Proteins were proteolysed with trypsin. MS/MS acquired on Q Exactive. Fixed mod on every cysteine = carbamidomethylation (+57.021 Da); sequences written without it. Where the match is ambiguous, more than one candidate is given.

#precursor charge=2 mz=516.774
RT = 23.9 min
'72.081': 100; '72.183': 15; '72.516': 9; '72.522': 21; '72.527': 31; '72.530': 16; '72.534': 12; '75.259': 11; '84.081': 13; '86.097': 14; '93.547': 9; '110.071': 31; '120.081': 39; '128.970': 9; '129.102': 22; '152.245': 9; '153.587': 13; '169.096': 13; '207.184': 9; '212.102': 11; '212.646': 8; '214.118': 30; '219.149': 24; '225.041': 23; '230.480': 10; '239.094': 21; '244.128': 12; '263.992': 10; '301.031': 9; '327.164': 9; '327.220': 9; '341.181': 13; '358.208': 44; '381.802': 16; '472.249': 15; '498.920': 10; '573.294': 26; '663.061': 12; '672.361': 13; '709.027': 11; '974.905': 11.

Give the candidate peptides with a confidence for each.
GGVFVTNPNK
Probability: 99%

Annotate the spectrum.
72.081 is imm V | 84.081 is imm K-NH3 | 120.081 is imm F | 129.102 is y(1)-H2O | 214.118 is b(3) | 244.128 is y(2)-NH3 | 341.181 is y(3)-NH3 | 358.208 is y(3) | 472.249 is y(4) | 573.294 is y(5) | 672.361 is y(6)

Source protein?
Putative Ferredoxin-NADP(+) reductase (NITMOv2_2087, A0A0K2GCC5), residues 315 to 324.

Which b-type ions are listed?
b3.

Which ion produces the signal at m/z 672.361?
m/z 672.361 is identified as y(6), representing the last 6 residues (VTNPNK), charge 1+.

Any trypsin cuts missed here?
No, none.